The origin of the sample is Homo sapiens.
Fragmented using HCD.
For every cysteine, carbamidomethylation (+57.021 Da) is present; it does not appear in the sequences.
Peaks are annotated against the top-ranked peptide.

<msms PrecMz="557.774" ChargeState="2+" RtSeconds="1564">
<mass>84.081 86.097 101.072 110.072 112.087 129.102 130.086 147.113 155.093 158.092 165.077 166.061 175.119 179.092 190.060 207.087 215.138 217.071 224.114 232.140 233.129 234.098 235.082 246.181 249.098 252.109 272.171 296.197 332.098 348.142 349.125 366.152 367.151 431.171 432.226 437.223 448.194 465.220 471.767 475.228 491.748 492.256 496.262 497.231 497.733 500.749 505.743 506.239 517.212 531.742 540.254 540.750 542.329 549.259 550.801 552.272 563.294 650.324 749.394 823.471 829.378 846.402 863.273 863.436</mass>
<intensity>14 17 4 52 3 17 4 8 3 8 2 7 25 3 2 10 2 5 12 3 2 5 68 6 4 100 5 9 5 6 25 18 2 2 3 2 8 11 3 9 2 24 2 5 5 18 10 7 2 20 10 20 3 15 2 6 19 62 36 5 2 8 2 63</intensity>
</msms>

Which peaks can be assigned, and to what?
y1 +R: 175.119
y2 +G: 232.140
y4 +PY: 492.256
y5 +A: 563.294
y6 +S: 650.324
y7 +V: 749.394
y8 +N: 863.436
y8 2+: 432.226
y9 2+ +H: 500.749
b2 +NH: 252.109
b3 +N: 366.152
b4 +V: 465.220
y1-NH3: 158.092
y4-NH3: 475.228
y8-NH3: 846.402
y9-H2O 2+: 491.748
b2-H2O: 234.098
b2-NH3: 235.082
b3-H2O: 348.142
b3-NH3: 349.125
b4-NH3: 448.194
a2: 224.114
a4: 437.223
precursor-NH3 2+: 549.259
Imm-H: 110.072
Imm-R-NH3: 112.087

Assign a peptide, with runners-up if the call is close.
NHNVSAPYGR
Chance of being right: 99%